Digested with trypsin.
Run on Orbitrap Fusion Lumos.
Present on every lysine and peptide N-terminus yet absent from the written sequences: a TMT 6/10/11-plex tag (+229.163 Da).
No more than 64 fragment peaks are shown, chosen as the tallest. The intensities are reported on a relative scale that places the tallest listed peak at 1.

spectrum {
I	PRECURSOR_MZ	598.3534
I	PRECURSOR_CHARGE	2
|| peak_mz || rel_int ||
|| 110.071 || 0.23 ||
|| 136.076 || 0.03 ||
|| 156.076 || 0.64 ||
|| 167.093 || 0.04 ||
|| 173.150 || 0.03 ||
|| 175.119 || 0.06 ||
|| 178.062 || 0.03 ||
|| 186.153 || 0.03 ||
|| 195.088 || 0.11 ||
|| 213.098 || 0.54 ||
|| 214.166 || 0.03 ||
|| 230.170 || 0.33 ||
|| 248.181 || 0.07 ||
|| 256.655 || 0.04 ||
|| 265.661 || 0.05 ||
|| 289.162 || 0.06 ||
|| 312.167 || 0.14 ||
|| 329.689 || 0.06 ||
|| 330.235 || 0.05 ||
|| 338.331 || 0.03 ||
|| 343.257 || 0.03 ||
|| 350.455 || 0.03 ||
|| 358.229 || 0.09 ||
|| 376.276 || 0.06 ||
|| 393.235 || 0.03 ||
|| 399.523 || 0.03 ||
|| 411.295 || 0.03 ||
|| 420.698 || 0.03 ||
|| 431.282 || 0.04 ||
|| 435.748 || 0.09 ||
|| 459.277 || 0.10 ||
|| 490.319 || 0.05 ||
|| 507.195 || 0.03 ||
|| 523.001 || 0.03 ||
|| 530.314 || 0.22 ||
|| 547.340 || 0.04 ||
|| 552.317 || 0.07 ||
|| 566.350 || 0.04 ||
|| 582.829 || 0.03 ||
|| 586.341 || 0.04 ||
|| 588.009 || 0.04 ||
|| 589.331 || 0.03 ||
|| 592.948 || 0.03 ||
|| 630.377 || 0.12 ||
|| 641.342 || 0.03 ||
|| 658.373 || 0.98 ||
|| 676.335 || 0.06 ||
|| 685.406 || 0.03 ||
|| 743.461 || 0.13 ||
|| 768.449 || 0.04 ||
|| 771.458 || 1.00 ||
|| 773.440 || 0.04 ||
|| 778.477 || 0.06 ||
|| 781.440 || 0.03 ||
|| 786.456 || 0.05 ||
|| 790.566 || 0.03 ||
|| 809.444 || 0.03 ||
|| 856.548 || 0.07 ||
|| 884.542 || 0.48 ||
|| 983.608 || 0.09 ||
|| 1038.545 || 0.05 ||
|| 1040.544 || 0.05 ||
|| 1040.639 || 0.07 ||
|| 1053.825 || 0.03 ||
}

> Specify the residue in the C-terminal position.
Histidine, i.e. H.

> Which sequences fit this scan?
QTAQLIVGH
Match confidence: 99%
Other possibilities: n/a

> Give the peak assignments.
  771.458 b5
  658.373 b4
  156.076 y1
  213.098 y2
  884.542 b6
  230.170 whole tag
  110.071 H immonium
  530.314 b3
  312.167 y3
  743.461 a5
  630.377 a4
  195.088 y2-H2O
  459.277 b2
  983.608 b7
  358.229 b1
  1040.639 b8
  856.548 a6
  330.235 a1
  431.282 a2
  641.342 b4-NH3

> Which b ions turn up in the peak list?
b1, b2, b3, b4, b5, b6, b7 and b8.